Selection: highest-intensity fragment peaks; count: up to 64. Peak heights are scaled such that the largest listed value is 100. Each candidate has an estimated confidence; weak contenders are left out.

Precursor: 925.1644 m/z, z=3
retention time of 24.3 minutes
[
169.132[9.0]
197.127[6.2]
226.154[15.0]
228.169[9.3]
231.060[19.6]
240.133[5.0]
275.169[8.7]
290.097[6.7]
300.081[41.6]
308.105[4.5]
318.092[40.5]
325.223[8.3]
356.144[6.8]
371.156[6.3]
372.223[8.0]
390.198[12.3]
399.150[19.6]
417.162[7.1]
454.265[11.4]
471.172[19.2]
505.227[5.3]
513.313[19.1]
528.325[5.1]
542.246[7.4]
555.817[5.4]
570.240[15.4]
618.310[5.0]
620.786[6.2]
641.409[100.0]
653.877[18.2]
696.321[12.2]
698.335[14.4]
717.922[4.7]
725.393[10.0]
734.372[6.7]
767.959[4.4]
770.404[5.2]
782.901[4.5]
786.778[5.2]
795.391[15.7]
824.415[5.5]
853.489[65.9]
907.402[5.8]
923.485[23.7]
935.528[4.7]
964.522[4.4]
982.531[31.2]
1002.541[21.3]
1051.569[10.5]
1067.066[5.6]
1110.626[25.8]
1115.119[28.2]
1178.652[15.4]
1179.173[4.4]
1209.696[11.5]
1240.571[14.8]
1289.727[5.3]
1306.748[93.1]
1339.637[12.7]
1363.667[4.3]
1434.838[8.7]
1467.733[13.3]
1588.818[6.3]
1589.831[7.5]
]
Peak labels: 275.169 (y2); 372.223 (y3); 528.325 (y4); 641.409 (y5); 853.489 (y7); 982.531 (y8); 1110.626 (y9); 555.817 (y9^2); 1209.696 (y10); 1306.748 (y11); 653.877 (y11^2); 1434.838 (y12); 717.922 (y12^2); 1002.541 (y17^2); 1115.119 (y19^2); 1179.173 (y20^2); 231.060 (b2); 318.092 (b3); 417.162 (b4); 770.404 (b7); 1240.571 (b11); 620.786 (b11^2); 1339.637 (b12); 1467.733 (b13); 734.372 (b13^2); 782.901 (b14^2); 964.522 (y8-18); 1289.727 (y11-17); 300.081 (b3-18); 399.150 (b4-18); 290.097 (a3); 169.132 (internal PV-28); 197.127 (internal PV); 226.154 (internal KP); 228.169 (internal VK); 325.223 (internal VKP); 356.144 (internal PEE); 454.265 (internal PVKE); 471.172 (internal PEED); 570.240 (internal PEEDV); 696.321 (internal PKPEED); 698.335 (internal PEEDVK)
Likeliest peptide: DDSVKPKPEEDVKPVKEPDIRPQK
Confidence: confident, 99%
Modified residues: none
Elemental formula: C121H201N33O41
Calculated mass: 2772.4658 Da
Explained intensity: 80%
Backbone bonds with an ion: 16 of 23
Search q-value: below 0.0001
Protein: BRO1 domain-containing protein BROX (Brox, Q8K2Q7)
Organism: Mus musculus
Neutral mass: 2772.471 Da

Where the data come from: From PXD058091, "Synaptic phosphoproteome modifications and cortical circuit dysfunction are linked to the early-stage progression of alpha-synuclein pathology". In terms of species, the sample is from Mus musculus. Experimental condition: strain: C57; material: sensorimotor cortex homogenate; treatment: alpha-synuclein preformed fibrils; time: 3 months post-injection; extract: phosphopeptide enrichment (PolyMAC). The sample was digested using trypsin. The measurements used Orbitrap Fusion Lumos as the mass spectrometer and HCD for fragmentation.